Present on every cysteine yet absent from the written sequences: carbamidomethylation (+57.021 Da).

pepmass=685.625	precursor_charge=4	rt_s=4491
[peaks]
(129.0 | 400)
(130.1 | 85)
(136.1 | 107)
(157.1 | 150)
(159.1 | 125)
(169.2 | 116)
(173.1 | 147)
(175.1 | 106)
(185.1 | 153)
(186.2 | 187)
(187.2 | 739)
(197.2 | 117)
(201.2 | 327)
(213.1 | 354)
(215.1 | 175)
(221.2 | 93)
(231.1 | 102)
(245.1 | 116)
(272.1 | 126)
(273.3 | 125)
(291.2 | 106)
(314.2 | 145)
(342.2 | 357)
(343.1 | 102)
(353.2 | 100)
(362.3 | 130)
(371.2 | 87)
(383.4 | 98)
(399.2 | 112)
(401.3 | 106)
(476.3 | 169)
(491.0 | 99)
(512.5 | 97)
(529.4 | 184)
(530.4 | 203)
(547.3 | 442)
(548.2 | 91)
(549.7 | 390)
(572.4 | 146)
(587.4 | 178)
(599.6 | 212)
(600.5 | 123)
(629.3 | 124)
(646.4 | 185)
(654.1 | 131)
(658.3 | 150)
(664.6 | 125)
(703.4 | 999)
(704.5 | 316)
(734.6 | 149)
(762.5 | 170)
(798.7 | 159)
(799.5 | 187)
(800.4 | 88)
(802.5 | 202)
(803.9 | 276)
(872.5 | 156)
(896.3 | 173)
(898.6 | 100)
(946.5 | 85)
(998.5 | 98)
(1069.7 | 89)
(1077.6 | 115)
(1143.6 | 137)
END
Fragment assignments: 291.2 is y(3) +GSK, 362.3 is y(4) +A, 476.3 is y(5) +N, 547.3 is y(6) +A, 646.4 is y(7) +V, 703.4 is y(8) +G, 802.5 is y(9) +V, 1143.6 is y(12) +PDE, 572.4 is y(12)(2+), 1077.6 is y(22)(2+), 1069.7 is b(10), 734.6 is b(14)(2+), 129.0 is b(2)(2+) or y(1)-H2O, 548.2 is y(6) isotope, 704.5 is y(8) isotope
Best hit: KKEVTVLSLAEIGVEPDEVGVANAGSK (prob. 99%)
Modifications: none; Formula: C119H203N31O42; Explained intensity: 31%; Backbone bonds with an ion: 11 of 26; Source protein: Electron transfer flavoprotein subunit beta (etfB, I7G6A9); Protein positions: 201-227; Order taken from the database: K1-T5, V6-A10, E11-V14, P16-E18, G25-K27

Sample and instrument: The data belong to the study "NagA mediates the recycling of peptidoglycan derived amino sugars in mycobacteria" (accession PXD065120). organism=Mycolicibacterium smegmatis. Sample details: material: whole cells; medium: Middlebrook 7H9; time: mid-exponential phase (OD600 0.8); genotype: wild type. Digested with trypsin. Tandem mass spectra were obtained on Orbitrap Fusion. Fragment tolerance: 0.5 m/z.